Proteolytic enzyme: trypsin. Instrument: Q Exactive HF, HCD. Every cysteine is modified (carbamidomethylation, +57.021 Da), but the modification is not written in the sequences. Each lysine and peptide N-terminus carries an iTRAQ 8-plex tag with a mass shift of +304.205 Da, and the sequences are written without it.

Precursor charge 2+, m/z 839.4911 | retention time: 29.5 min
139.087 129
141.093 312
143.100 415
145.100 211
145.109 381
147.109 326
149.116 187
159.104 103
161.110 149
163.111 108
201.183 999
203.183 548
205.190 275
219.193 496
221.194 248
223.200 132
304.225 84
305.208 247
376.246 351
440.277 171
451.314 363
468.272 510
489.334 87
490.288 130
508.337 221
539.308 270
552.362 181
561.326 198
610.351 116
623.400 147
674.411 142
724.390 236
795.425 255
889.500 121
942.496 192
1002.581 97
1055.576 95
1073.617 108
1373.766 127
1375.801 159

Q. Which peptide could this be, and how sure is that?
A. YAANAFLATK
Chance of being right: 0.99

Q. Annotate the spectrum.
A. a1 = 440.277; y1 = 451.314; b1 = 468.272; b2 = 539.308; y2 = 552.362; y8-H2O²⁺ = 561.326; b3 = 610.351; y3 = 623.400; b4 = 724.390; b5 = 795.425; b6 = 942.496; b7 = 1055.576

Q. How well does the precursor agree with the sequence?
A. The calculated m/z equals 839.4928; accordingly, the error equals -2.1 ppm.

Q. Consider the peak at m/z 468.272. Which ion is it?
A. Ion b1 is the peak at m/z 468.272: the first residue (Y), charge 1+.

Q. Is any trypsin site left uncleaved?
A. Missed cleavages: none.

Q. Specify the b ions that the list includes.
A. b1, b2, b3, b4, b5, b6 and b7.